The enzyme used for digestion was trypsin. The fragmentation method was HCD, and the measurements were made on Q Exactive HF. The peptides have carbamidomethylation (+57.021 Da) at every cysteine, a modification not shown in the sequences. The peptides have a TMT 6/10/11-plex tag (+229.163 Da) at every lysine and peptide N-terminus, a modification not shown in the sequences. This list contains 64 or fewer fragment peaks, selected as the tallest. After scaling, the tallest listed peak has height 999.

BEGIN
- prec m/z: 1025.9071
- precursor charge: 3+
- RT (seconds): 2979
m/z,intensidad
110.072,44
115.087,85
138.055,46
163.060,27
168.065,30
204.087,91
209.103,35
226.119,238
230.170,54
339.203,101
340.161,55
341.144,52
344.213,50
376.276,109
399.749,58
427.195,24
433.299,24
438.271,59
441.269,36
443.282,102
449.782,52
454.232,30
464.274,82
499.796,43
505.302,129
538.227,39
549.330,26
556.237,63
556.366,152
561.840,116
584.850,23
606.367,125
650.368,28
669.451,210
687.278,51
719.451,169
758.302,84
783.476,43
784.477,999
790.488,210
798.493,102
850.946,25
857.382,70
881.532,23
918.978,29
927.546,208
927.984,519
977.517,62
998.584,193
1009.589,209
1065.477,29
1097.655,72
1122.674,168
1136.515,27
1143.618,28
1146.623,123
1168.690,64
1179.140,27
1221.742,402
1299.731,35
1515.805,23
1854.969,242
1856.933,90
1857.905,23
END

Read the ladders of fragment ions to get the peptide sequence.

Precursor neutral mass is 3074.699 Da (m/z 1025.9071, charge state 3+).

From the C-terminus, the y series, with water plus one proton (19.018) as its origin:
y1 376.276: +357.258 = K(+229.16)
y3 606.367: +230.091 = a gap, perhaps E + T, or M + V
y4 719.451: +113.084 = L/I
y5 790.488: +71.037 = A
y6 927.546: +137.058 = H
y7 998.584: +71.038 = A
y8 1097.655: +99.071 = V
y9 1168.690: +71.035 = A
y10 1299.731: +131.041 = M
y12 1515.805: +216.074 = a gap, perhaps D + T, or E + S
y(n) 1854.969: +339.164 = an unresolved gap
Delta (MH+ - last y): 1220.74 = an unresolved gap

Take a proton (1.007) as the start and read the b series from the N-terminus:
b1 344.213: +343.206 = N with the terminal +229.16
b2 443.282: +99.069 = V
b3 556.366: +113.084 = L/I
b4 669.451: +113.085 = L/I
b5 784.477: +115.026 = D
b6 881.532: +97.055 = P
b7 1009.589: +128.057 = Q
b8 1122.674: +113.085 = L/I
b9 1221.742: +99.068 = V

These singly charged ions give only part of the sequence: NVLLDPQLV<339.164><216.074>MAVAHAL<230.091>K. L is written for L/I.

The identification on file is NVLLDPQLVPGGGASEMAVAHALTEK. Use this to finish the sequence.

339.164: PGGGA, 339.154 by calculation
216.074: SE, 216.075 by calculation
230.091: TE, 230.090 by calculation
Peptide mass: 3074.684 Da (calculated).

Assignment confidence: confident
Matched peaks: y_1 (376.276) | y_3 (606.367) | y_4 (719.451) | y_5 (790.488) | y_6 (927.546) | y_6(2+) (464.274) | y_7 (998.584) | y_7(2+) (499.796) | y_8 (1097.655) | y_8(2+) (549.330) | y_9 (1168.690) | y_9(2+) (584.850) | y_10 (1299.731) | y_10(2+) (650.368) | y_12 (1515.805) | y_15(2+) (850.946) | y_17 (1854.969) | y_17(2+) (927.984) | y_18(2+) (977.517) | y_21(2+) (1146.623) | b_1 (344.213) | b_2 (443.282) | b_3 (556.366) | b_4 (669.451) | b_5 (784.477) | b_6 (881.532) | b_7 (1009.589) | b_8 (1122.674) | b_9 (1221.742) | b_21(2+) (1143.618) | b_22(2+) (1179.140) | y_17-18(2+) (918.978) | internal-AH (209.103) | internal-PQ (226.119) | internal-PQL (339.203) | internal-PGGGA (340.161) | internal-DPQ (341.144) | internal-PGGGAS (427.195) | internal-PQLV (438.271) | internal-VLLD (441.269) | internal-LDPQ (454.232) | imm. H (110.072) | intact tag (230.170)